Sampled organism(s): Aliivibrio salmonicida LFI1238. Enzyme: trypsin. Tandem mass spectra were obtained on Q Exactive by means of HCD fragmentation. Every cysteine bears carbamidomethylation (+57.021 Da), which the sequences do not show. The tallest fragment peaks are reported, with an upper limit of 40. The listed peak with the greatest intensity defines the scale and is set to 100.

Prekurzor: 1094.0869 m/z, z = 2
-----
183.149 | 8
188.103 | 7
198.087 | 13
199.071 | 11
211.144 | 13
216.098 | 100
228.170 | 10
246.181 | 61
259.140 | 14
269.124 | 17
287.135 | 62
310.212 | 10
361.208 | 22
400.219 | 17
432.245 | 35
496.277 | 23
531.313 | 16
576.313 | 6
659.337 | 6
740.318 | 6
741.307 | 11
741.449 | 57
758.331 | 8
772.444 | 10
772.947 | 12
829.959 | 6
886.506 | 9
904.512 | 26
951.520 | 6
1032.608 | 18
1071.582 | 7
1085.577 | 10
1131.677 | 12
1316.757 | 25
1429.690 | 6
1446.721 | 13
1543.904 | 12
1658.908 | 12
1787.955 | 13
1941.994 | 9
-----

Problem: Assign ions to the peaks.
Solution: 216.098 b2; 287.135 b3; 246.181 y2; 741.449 y7; 432.245 y4; 904.512 y8; 1316.757 y12; 496.277 internal PLVAD; 361.208 y3; 1032.608 y9; 269.124 b3-H2O; 400.219 b4; 531.313 y5; 259.140 a3; 198.087 b2-H2O; 1787.955 y17; 211.144 internal PL; 1446.721 b14; 772.947 y15++ M+1; 1658.908 y16; 1131.677 y10; 199.071 b2-NH3; 741.307 b8-NH3; 228.170 y2-H2O; 772.444 y15++; 310.212 internal PLV; 1085.577 prec-NH3++; 886.506 y8-H2O; 1941.994 b19; 758.331 b8; 183.149 internal PL-CO; 188.103 a2; 740.318 b8-H2O; 829.959 y16++; 1429.690 b14-NH3

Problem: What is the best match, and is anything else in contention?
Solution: NTAIEDGGIGQVKYPLVADVK
Conf.: almost certain

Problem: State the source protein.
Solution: Thioredoxin peroxidase (VSAL_I2441, B6EK71), residues 87 to 107.

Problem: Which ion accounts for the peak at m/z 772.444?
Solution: The peak at m/z 772.444 comes from y15++, that is, the last 15 residues (GGIGQVKYPLVADVK), charge 2+.

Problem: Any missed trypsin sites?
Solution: 1, after K13.